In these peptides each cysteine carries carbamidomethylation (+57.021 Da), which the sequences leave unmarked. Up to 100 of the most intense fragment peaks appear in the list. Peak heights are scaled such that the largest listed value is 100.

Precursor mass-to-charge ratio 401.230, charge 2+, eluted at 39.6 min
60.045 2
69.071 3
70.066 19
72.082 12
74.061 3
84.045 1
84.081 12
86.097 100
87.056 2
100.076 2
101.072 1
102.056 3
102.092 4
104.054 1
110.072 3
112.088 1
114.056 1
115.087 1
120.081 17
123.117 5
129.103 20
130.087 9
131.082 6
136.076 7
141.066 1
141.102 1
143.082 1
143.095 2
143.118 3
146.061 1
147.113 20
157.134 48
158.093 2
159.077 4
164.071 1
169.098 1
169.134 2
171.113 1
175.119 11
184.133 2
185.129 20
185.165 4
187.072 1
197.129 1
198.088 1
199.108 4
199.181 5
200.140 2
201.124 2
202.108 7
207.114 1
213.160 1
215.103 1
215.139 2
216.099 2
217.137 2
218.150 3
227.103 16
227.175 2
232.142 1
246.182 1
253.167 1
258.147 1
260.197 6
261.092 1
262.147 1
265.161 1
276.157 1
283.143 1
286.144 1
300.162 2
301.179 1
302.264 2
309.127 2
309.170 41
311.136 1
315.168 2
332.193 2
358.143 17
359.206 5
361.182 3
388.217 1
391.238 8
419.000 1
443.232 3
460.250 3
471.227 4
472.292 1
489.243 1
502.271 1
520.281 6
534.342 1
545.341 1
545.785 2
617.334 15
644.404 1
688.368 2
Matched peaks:
y1+ +K 147.113
y2+ +L 260.197
y3+ +M 391.238
y4+ +E 520.281
y5+ +P 617.334
y5++ 309.170
y6+ +A 688.368
b2+ +LA 185.129
y1-H2O+ 129.103
y1-NH3+ 130.087
y4-H2O+ 502.271
y5-H2O++ 300.162
a2+ 157.134
int. AP-CO 141.102
int. AP 169.098
int. PE-CO 199.108
int. PE 227.103
int. EM 261.092
int. PEM 358.143
int. PEML 471.227
immonium P 70.066
immonium E-H2O 84.045
immonium K-NH3 84.081
immonium L/I 86.097
immonium E 102.056
immonium M 104.054
Top candidate: LAPEMLK
How sure: 0.99
Formula: C36H64N8O10S; Monoisotopic mass: 800.4466 Da; Share of listed intensity explained: 67%; Cleavages seen: 6 of 6; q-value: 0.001; From protein: Plant heme peroxidase family profile domain-containing protein (Esi_0064_0006, D8LR83); Position in protein: 126-132; Species: Ectocarpus siliculosus; Residues the ladder does not order: none

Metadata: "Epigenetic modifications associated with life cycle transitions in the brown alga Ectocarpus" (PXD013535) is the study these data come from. This sample is of Ectocarpus siliculosus origin. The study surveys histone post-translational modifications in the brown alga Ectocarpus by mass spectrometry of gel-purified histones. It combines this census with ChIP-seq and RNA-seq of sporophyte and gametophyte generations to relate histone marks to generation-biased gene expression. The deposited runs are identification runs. Conditions of this sample: strain: Ec32; material: histones from isolated nuclei; extract: acid-extracted histones, SDS-PAGE gel band, protease digest. Digestion protease: trypsin. Precursors were fragmented using HCD; instrument: Q Exactive HF-X.